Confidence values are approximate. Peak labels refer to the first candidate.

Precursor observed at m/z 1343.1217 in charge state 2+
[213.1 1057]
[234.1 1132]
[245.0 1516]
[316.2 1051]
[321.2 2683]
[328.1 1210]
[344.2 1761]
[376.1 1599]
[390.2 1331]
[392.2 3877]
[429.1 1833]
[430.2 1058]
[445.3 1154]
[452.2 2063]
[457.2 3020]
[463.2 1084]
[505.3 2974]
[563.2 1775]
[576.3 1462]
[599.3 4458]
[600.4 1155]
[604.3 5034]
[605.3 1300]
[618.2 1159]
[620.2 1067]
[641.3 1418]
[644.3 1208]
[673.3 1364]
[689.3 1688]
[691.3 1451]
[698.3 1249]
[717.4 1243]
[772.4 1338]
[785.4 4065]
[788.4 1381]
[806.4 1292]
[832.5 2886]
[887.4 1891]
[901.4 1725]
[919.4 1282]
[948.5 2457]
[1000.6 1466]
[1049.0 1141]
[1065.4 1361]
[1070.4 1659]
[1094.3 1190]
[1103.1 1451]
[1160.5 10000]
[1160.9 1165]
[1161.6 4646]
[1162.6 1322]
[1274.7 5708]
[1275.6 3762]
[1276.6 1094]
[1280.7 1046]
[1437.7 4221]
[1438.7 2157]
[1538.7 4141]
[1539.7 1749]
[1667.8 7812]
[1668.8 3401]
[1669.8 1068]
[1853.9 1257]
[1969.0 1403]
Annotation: 1160.5 is y10+; 1667.8 is y14+; 1274.7 is y11+; 604.3 is b5+; 599.3 is y5+; 1437.7 is y12+; 1538.7 is y13+; 785.4 is y7+; 1275.6 is y11+ 13C; 1668.8 is y14+ 13C; 457.2 is b4+; 832.5 is b7+; 321.2 is y3+; 948.5 is y8+; 1438.7 is y12+ 13C; 452.2 is y4+; 1539.7 is y13+ 13C; 901.4 is b8-H2O+; 689.3 is a6+; 1000.6 is b9-H2O+; 576.3 is a5+; 1969.0 is y17+; 605.3 is b5+ 13C; 919.4 is b8+; 1853.9 is y16+; 698.3 is y6+; 717.4 is b6+; 328.1 is b3+; 600.4 is y5+ 13C; 234.1 is y2+; 213.1 is b2+
Possible identities:
1. IVDEFLDSVETYNPDYSVFMSSK (almost certain, 99%)
Mods: none
Theoretical neutral mass: 2684.2204 Da
Precursor error: +3.2 ppm
Bond coverage: 19 of 22
Organism: Nitrosopumilus maritimus
Observed mass: 2684.229 Da
Residues the ladder does not order: I1-V2, P14-D15, S22-K23

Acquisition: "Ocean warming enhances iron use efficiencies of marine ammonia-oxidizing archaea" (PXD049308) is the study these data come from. The sample was sourced from Nitrosopumilus maritimus SCM1. Recorded for this sample: strain: SCM1; material: whole cells; medium: trace metal clean medium with 1 mM ammonia. The proteins had been digested by trypsin. Tandem mass spectra were obtained on Orbitrap Fusion. Fragments were measured at unit resolution, so match them within 0.5 m/z.